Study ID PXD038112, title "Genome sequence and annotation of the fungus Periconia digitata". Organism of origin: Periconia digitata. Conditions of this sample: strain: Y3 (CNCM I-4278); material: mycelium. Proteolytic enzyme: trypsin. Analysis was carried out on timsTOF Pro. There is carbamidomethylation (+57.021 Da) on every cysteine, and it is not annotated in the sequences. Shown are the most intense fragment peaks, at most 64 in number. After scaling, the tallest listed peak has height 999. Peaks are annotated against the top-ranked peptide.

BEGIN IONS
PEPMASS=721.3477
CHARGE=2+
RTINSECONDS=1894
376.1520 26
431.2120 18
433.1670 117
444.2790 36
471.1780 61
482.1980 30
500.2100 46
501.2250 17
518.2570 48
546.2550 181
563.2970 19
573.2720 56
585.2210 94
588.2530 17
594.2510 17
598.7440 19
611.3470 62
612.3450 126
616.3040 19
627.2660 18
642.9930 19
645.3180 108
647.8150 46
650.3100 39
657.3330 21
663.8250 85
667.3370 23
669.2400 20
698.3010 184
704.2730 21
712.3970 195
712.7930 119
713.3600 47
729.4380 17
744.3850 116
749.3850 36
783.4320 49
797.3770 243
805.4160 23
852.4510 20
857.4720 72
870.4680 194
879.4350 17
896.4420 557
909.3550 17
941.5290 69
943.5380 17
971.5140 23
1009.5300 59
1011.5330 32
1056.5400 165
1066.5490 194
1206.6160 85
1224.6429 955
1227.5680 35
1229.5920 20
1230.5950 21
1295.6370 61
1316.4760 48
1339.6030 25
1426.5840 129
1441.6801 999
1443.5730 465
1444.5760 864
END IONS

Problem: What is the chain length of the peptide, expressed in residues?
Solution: Length: 13 residues.

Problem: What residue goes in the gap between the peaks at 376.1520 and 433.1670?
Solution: The gap equals 57.0150 and corresponds to glycine (G), which has a residue mass of 57.0215.

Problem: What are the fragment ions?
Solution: 471.1780 = y4, 585.2210 = y5, 698.3010 = y6, 797.3770 = y7, 896.4420 = y8, 1009.5300 = y9, 1066.5490 = y10, 1229.5920 = y11, 663.8250 = y12++, 376.1520 = b3, 433.1670 = b4, 546.2550 = b5, 645.3180 = b6, 744.3850 = b7, 857.4720 = b8, 971.5140 = b9, 647.8150 = b12++, 879.4350 = y8-NH3, 518.2570 = a5, 1441.6801 = precursor, 1230.5950 = y11 isotope

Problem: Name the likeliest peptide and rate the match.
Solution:
1. DPYGIVVLNHDAE: near certain, 99%
Looks chimeric with: AFPAWSATPPIER, charge 2, m/z 721.87; its peaks: 611.3470 = y5, 712.3970 = y6, 783.4320 = y7, 1056.5400 = y9